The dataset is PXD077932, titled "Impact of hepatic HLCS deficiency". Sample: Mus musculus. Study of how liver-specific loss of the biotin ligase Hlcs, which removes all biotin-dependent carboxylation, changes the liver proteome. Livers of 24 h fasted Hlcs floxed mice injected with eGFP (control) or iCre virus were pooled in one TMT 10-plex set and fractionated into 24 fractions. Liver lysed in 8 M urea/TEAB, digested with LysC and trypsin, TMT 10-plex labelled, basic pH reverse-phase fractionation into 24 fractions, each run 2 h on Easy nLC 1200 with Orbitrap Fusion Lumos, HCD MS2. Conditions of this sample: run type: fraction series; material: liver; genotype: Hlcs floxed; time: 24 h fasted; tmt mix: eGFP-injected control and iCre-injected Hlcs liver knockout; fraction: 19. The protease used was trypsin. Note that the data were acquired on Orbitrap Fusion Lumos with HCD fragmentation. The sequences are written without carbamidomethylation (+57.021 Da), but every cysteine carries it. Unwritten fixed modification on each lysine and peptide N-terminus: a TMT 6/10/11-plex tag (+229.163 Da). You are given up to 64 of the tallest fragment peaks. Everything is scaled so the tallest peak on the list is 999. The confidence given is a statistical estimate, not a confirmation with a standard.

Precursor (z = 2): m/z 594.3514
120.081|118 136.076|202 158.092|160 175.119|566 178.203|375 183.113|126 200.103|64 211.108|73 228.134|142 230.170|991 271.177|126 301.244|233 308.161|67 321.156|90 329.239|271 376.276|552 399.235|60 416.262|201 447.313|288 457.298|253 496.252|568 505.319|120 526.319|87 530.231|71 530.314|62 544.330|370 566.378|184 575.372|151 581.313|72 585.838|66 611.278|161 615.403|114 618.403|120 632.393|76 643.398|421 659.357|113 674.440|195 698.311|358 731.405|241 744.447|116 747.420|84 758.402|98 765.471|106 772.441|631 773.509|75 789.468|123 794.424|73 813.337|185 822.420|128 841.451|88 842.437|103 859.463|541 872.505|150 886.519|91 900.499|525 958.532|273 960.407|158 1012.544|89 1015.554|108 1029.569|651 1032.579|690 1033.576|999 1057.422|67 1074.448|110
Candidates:
1) VQSVEQIR - almost certain
Chemical formula: C48[13C]4H91N14[15N]O16 | Monoisotopic mass: 1186.6873 Da | Mass error: +0.8 ppm | Bond coverage: 7 of 7 | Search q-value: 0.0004 | Residues the ladder does not order: none
Identified fragments: 158.092 y1-NH3, 175.119 y1, 230.170 intact tag, 271.177 y2-NH3, 301.244 a1, 329.239 b1, 399.235 y3-NH3, 416.262 y3, 457.298 b2, 526.319 b3-H2O, 544.330 b3, 585.838 parent-NH3 2+, 615.403 a4, 643.398 b4, 731.405 y6, 744.447 a5, 772.441 b5, 841.451 y7-H2O, 842.437 y7-NH3, 859.463 y7, 872.505 a6, 900.499 b6